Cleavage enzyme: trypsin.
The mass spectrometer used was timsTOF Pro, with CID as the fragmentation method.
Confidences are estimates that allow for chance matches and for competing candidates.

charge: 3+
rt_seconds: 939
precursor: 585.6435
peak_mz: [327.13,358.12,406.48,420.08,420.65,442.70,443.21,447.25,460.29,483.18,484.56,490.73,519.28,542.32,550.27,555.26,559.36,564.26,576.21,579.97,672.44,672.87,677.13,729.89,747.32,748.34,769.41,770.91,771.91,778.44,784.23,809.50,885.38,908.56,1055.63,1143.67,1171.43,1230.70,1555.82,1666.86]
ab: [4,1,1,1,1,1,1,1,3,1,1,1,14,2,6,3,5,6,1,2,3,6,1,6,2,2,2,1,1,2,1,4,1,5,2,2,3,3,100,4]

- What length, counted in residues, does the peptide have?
  It has 16 residues.

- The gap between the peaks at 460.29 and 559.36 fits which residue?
  The match is valine (V): gap 99.07, residue mass 99.07.

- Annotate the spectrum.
  int PND: 327.13
y(4): 460.29
y(14)^3: 519.28
y(5): 559.36
prec-17^3: 579.97
y(6): 672.44
y(12)^2: 672.87
y(13)^2: 729.89
y(14)-18^2: 769.41
y(7): 809.50
y(8): 908.56
y(9): 1055.63
y(14): 1555.82
y(15)-17: 1666.86

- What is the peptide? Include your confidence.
  - AQPNDSSFVHLVTALR (high)